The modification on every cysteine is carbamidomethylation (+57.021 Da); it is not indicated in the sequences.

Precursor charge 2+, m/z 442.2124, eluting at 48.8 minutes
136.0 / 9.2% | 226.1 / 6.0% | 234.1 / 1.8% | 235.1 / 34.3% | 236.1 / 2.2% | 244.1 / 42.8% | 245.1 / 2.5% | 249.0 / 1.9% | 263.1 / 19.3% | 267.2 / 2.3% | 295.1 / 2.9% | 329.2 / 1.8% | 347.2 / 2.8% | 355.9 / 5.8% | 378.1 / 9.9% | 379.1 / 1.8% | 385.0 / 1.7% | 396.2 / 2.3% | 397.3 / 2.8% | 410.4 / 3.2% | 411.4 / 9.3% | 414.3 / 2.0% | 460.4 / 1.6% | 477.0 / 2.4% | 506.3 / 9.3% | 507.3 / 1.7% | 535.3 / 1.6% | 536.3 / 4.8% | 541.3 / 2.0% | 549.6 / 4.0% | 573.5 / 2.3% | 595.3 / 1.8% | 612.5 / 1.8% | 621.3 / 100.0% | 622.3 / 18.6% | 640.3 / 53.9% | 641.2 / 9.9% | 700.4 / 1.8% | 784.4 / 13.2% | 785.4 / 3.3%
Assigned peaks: 244.1: y2, 506.3: y4, 621.3: y5, 784.4: y6, 263.1: b2, 378.1: b3, 640.3: b5, 226.1: y2-H2O, 235.1: a2, 136.0: imm Y, 379.1: b3+i, 641.2: b5+i, 785.4: y6+i
Candidate peptides:
1) VYDFDPK (98%)
Chemical formula: C42H58N8O13; Calculated mass: 882.4123 Da; Matched intensity: 78%; Protein match: Chaperone protein DnaK (dnaK, Q49539); Position in protein: 219-225; Species: Mesomycoplasma hyopneumoniae; Neutral mass: 882.410 Da

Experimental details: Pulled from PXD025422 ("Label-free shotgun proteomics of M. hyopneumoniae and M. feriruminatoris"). Species listed for the study: Mesomycoplasma hyopneumoniae 232 and Mycoplasma feriruminatoris. Recorded for this sample: strain: 232; material: cells; medium: Hayflick medium without glucose with 0.5% sodium pyruvate; time: 48 h growth. The proteins had been digested by trypsin. Instrument: LTQ Orbitrap Velos (fragmentation by CID). Fragment tolerance: 0.5 m/z.